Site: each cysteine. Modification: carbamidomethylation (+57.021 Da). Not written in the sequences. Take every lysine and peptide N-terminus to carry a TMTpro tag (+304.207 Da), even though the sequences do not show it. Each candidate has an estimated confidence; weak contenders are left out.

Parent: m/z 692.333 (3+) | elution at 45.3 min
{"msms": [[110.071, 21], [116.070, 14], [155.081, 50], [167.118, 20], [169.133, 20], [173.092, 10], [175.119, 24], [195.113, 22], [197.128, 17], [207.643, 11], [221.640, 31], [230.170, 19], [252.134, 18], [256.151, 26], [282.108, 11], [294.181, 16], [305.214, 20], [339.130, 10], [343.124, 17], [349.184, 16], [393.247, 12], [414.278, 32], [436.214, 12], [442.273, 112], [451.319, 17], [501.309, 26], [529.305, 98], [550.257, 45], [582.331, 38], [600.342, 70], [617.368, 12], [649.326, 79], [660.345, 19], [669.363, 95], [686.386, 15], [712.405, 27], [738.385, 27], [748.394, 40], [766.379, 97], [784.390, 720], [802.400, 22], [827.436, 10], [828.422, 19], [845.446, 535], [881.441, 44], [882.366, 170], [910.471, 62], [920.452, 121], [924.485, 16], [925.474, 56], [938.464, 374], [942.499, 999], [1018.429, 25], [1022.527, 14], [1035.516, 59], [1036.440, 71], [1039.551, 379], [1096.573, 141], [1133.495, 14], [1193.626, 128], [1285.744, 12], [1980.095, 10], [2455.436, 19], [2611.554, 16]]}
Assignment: HSAS[+79.9663]DPGPPPVVNSSSR
Confidence: 98%
Mods: phosphorylation on S4
Formula: C78[13C]7H137N24[15N]2O32P
Calculated monoisotopic mass: 2073.9805 Da
Explained intensity: 89%
Bonds covered: 14 of 16
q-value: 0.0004
Protein: MIA SH3 domain ER export factor 3 (Mia3, A0ABK0LMS4)
Neutral mass: 2073.977 Da
Stretches of unproven order: S4-D5
Matched peaks: 110.071: immonium H, 155.081: internal PG, 167.118: internal PP-CO, 169.133: internal PV-CO, 175.119: y1, 195.113: internal PP, 197.128: internal PV, 221.640: b1(2+), 252.134: internal PGP, 256.151: b2-H2O(2+), 294.181: internal PPV, 305.214: whole tag, 349.184: y3, 393.247: internal PPVV, 414.278: a1, 436.214: y4, 442.273: b1, 501.309: a2, 529.305: b2, 550.257: y5, 582.331: b3-H2O, 600.342: b3, 649.326: y6, 669.363: b4-H3PO4, 748.394: y7, 784.390: b5-H3PO4, 827.436: y8-H2O, 828.422: y8-NH3, 845.446: y8, 881.441: b6-H3PO4, 882.366: b5, 924.485: y9-H2O, 925.474: y9-NH3, 938.464: b7-H3PO4, 942.499: y9, 1018.429: b7-H2O, 1022.527: y10-NH3, 1035.516: b8-H3PO4, 1036.440: b7, 1039.551: y10, 1096.573: y11, 1133.495: b8, 1193.626: y12

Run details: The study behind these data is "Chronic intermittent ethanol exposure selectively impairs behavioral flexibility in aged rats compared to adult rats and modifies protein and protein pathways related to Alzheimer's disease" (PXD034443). Source organism: Rattus norvegicus. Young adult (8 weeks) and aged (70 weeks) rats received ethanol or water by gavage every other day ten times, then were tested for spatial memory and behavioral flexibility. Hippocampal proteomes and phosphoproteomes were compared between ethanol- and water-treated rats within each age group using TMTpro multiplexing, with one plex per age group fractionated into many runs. The peptides come from proteins digested with trypsin. What were the spectra measured on? Q Exactive HF.